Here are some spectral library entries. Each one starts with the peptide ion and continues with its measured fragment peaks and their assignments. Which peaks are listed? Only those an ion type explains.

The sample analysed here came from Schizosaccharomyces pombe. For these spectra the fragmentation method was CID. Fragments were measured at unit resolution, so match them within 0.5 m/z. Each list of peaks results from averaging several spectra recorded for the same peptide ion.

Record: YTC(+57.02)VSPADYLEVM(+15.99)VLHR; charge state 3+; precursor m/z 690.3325
BEGIN PEAKS
237.20 Th, 39 = a2
312.30 Th, 37 = y2
425.20 Th, 91 = b3 or y3
524.30 Th, 85 = y4 or b4
602.40 Th, 385 = y15³⁺
730.00 Th, 270 = y12²⁺
773.60 Th, 920 = y13²⁺ or b13²⁺
822.90 Th, 345 = b14²⁺ or y14²⁺
894.60 Th, 133 = b8 or y15-NH3²⁺
903.10 Th, 999 = y15²⁺
END PEAKS
Reliability: very high

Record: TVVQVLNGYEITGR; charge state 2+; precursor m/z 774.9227
BEGIN PEAKS
333.30 Th, 328 = y3
446.30 Th, 328 = y4
509.40 Th, 148 = b5-H2O
527.40 Th, 228 = b5
575.40 Th, 396 = y5
622.40 Th, 199 = b6-H2O
625.40 Th, 319 = y11²⁺
640.40 Th, 262 = b6
674.90 Th, 521 = y12²⁺
736.40 Th, 140 = b7-H2O
737.40 Th, 186 = b7-NH3
738.50 Th, 368 = y6
795.40 Th, 670 = y7
909.40 Th, 941 = y8
974.50 Th, 160 = b9
1005.50 Th, 159 = y9-NH3
1022.50 Th, 999 = y9
1023.50 Th, 140 = y9 13C
1103.60 Th, 304 = b10
1121.60 Th, 435 = y10
1216.60 Th, 336 = b11
1249.60 Th, 195 = y11
1317.70 Th, 295 = b12
END PEAKS
Reliability: very high

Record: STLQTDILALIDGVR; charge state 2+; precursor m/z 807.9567
BEGIN PEAKS
331.30 Th, 338 = y3
446.30 Th, 491 = y4
559.20 Th, 815 = y5
628.40 Th, 129 = b6-H2O
672.50 Th, 794 = y6
673.40 Th, 140 = y6 13C
714.00 Th, 170 = y13²⁺
743.40 Th, 999 = y7
744.40 Th, 180 = y7 13C
759.50 Th, 179 = b7
854.40 Th, 230 = b8-H2O
855.60 Th, 138 = b8-H2O 13C
856.70 Th, 534 = y8
857.70 Th, 296 = y8 13C
943.50 Th, 250 = b9
969.70 Th, 209 = y9
1038.60 Th, 291 = b10-H2O
1056.40 Th, 398 = b10
1057.50 Th, 301 = b10 13C
1084.60 Th, 266 = y10
1169.60 Th, 493 = b11
1185.80 Th, 394 = y11
1186.80 Th, 205 = y11 13C
1440.70 Th, 283 = b14
END PEAKS
Reliability: very high

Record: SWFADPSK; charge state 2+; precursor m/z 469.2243
BEGIN PEAKS
246.10 Th, 164 = a2
274.10 Th, 420 = b2
331.30 Th, 105 = y3
421.20 Th, 59 = b3
422.30 Th, 11 = b3 13C
425.70 Th, 22 = y7²⁺
517.30 Th, 164 = y5
518.30 Th, 25 = y5 13C
607.10 Th, 43 = b5
664.30 Th, 999 = y6
665.40 Th, 193 = y6 13C
END PEAKS
Reliability: very high

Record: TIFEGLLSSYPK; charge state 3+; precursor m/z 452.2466
BEGIN PEAKS
187.20 Th, 164 = a2
215.20 Th, 86 = b2
387.70 Th, 117 = b7²⁺
570.80 Th, 999 = y10²⁺
581.30 Th, 154 = y5
627.50 Th, 94 = y11²⁺
661.30 Th, 87 = b6
END PEAKS
Reliability: very high

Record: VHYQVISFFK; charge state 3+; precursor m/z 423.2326
BEGIN PEAKS
237.10 Th, 91 = b2
314.20 Th, 129 = b5²⁺
321.30 Th, 160 = y5²⁺
370.70 Th, 460 = y6²⁺ or b6²⁺
405.20 Th, 398 = b7-H2O²⁺
441.30 Th, 75 = y3
487.80 Th, 38 = b8²⁺
528.30 Th, 999 = y4 or b4
627.40 Th, 388 = b5
628.30 Th, 58 = b5 13C
641.40 Th, 260 = y5
642.40 Th, 38 = y5 13C
END PEAKS
Reliability: very high